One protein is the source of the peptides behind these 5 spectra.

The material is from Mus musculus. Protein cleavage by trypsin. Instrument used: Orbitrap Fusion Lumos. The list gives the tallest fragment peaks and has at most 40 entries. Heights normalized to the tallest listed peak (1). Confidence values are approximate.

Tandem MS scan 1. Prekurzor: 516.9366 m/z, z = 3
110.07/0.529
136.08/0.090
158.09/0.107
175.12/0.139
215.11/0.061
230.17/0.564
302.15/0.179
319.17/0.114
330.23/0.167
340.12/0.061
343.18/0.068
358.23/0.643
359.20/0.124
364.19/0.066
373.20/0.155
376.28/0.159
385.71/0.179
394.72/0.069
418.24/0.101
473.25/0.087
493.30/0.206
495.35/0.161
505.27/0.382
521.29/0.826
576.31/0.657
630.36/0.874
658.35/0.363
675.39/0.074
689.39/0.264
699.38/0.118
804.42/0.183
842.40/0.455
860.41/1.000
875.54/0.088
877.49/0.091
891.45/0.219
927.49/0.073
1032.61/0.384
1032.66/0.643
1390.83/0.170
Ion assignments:
175.12 y1 +R
319.17 y3 +SG
418.24 y4 +V
505.27 y5 +S
576.31 y6 +A
689.39 y7 +I
804.42 y8 +D
891.45 y9 +S
358.23 b1 +(+229.16)-Q
521.29 b2 +Y
658.35 b3 +H
373.20 b4++ +S
860.41 b5 +D
158.09 y1-NH3
215.11 y2-NH3
302.15 y3-NH3
364.19 b4-H2O++
842.40 b5-H2O
330.23 a1
493.30 a2
630.36 a3
340.12 int(HSD)
110.07 imm(H)
136.08 imm(Y)
230.17 cleaved tag
Potential peptides:
- (+229.16)-QYHSDIASVSGR [very strong]

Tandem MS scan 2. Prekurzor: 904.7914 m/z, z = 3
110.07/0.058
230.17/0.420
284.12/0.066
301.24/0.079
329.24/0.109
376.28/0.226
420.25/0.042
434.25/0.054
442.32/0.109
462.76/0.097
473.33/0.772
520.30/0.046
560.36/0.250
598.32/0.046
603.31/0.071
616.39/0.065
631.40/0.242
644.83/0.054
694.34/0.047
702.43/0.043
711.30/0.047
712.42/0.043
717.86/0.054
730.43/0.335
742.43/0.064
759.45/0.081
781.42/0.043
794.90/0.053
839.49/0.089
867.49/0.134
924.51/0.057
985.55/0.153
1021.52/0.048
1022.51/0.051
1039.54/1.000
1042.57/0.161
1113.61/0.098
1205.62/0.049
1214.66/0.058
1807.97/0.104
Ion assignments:
376.28 y1 +K(+229.16)
473.33 y2 +P
560.36 y3 +S
631.40 y4 +A
759.45 y5 +Q
985.55 y7 +PE
1042.57 y8 +G
1113.61 y9 +A
1214.66 y10 +T
329.24 b1 +(+229.16)-V
442.32 b2 +L
616.39 b4 +SS
730.43 b5 +N
867.49 b6 +H
434.25 b6++
924.51 b7 +G
462.76 b7++
1039.54 b8 +D
742.43 y5-NH3
712.42 b5-H2O
1021.52 b8-H2O
1022.51 b8-NH3
1205.62 b10-H2O
603.31 b10-H2O++
301.24 a1
702.43 a5
839.49 a6
284.12 int(GPE)
110.07 imm(H)
230.17 cleaved tag
Potential peptides:
- (+229.16)-VLSSNHGDPSM(+15.99)QTAGPEQASPK(+229.16) [very strong]

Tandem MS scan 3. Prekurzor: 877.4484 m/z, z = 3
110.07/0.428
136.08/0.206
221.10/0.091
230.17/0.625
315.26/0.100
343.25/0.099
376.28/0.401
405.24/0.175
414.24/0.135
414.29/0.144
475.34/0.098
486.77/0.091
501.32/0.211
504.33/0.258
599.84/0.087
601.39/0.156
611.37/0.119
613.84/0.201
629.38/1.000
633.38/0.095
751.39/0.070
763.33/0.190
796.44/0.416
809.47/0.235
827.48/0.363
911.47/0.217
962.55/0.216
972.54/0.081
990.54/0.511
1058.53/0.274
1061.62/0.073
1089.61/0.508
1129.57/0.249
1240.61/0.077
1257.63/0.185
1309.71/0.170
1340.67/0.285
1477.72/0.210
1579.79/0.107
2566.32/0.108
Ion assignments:
376.28 y1 +K(+229.16)
504.33 y2 +Q
633.38 y3 +E
796.44 y4 +Y
911.47 y5 +D
1058.53 y6 +F
1129.57 y7 +A
1257.63 y8 +Q
343.25 b1 +(+229.16)-L
414.29 b2 +A
501.32 b3 +S
629.38 b4 +Q
827.48 b6 +PT
990.54 b7 +Y
1089.61 b8 +V
613.84 b9++ +H
751.39 b11++ +M(+15.99)Q
1240.61 y8-NH3
1340.67 y9-CH4SO
1477.72 y10-CH4SO
611.37 b4-H2O
809.47 b6-H2O
972.54 b7-H2O
1309.71 b10-CH4SO
315.26 a1
601.39 a4
962.55 a7
1061.62 a8
110.07 imm(H)
136.08 imm(Y)
230.17 cleaved tag
Potential peptides:
- (+229.16)-LASQPTYVHM(+15.99)QAFDYEQK(+229.16) [very strong]

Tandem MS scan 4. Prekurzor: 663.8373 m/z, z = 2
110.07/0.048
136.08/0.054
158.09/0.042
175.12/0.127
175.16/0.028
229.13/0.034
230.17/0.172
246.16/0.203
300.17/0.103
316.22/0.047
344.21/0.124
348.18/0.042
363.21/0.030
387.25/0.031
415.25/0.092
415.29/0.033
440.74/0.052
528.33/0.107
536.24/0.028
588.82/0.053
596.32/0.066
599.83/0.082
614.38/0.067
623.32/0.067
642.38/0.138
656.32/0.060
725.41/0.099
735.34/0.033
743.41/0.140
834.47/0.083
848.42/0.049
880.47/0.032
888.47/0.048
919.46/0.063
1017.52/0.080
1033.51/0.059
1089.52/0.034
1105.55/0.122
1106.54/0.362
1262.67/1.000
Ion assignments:
175.12 y1 +R
246.16 y2 +A
344.21 b1 +(+229.16)-N
415.25 b2 +A
528.33 b3 +L
642.38 b4 +N
158.09 y1-NH3
229.13 y2-NH3
735.34 y6-CH4SO
848.42 y7-CH4SO
919.46 y8-CH4SO
725.41 b5-CH4SO
888.47 b6-CH4SO
1017.52 b7-CH4SO
316.22 a1
387.25 a2
614.38 a4
136.08 imm(Y)
230.17 cleaved tag
Potential peptides:
- (+229.16)-NALNM(+15.99)YEAR [very strong]

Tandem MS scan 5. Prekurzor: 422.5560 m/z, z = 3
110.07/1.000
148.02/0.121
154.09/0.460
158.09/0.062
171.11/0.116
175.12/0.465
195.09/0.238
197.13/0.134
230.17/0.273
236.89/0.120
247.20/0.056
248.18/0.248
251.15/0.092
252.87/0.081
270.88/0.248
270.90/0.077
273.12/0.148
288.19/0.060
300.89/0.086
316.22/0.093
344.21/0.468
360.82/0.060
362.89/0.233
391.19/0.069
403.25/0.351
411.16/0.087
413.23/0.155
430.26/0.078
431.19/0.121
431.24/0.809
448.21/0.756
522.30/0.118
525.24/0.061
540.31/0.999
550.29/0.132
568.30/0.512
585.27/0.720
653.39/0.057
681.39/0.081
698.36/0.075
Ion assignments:
175.12 y1 +R
391.19 y3 +TD
448.21 y4 +G
585.27 y5 +H
698.36 y6 +L
344.21 b1 +(+229.16)-N
431.24 b2 +S
568.30 b3 +H
681.39 b4 +L
158.09 y1-NH3
273.12 y2-NH3
431.19 y4-NH3
413.23 b2-H2O
550.29 b3-H2O
316.22 a1
403.25 a2
540.31 a3
653.39 a4
195.09 int(HG)
251.15 int(HL)
411.16 int(HGTD)
110.07 imm(H)
230.17 cleaved tag
Potential peptides:
- (+229.16)-NSHLHGTDR [very strong]

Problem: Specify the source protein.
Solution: Protein bicaudal C homolog 1 (Bicc1, Q99MQ1).

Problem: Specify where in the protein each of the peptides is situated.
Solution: NALNMYEAR (405-413), VLSSNHGDPSMQTAGPEQASPK (595-616), NSHLHGTDR (670-678), LASQPTYVHMQAFDYEQK (719-736), QYHSDIASVSGR (965-976).

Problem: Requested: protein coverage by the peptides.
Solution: 70 of 977 residues (7%).